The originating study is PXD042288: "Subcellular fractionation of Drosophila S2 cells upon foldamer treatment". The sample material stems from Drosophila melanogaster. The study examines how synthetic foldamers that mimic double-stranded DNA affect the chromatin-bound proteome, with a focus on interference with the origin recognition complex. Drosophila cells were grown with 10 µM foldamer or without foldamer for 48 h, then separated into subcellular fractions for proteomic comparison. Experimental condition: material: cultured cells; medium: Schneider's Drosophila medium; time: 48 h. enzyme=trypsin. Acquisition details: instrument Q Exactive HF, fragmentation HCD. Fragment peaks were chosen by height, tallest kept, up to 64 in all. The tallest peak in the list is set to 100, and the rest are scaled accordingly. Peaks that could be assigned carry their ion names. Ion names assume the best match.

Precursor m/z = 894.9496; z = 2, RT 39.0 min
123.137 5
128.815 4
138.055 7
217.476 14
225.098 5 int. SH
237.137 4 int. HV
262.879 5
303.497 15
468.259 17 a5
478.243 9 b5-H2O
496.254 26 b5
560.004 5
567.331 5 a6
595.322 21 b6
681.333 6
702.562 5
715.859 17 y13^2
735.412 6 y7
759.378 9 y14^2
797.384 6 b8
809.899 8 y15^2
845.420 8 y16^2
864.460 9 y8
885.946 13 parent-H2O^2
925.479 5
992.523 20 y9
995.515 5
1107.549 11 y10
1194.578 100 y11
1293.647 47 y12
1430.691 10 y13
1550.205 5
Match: VATSHVSDQEFSAAALR
ID confidence: confident
Elemental formula: C76H121N23O27; Theoretical neutral mass: 1787.8802 Da; Mass error: +2.5 ppm; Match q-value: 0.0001; Protein match: Asparagine synthetase [glutamine-hydrolyzing] (AsnS, Q7KTW9); Position in protein: 483-499; Taxon: Drosophila melanogaster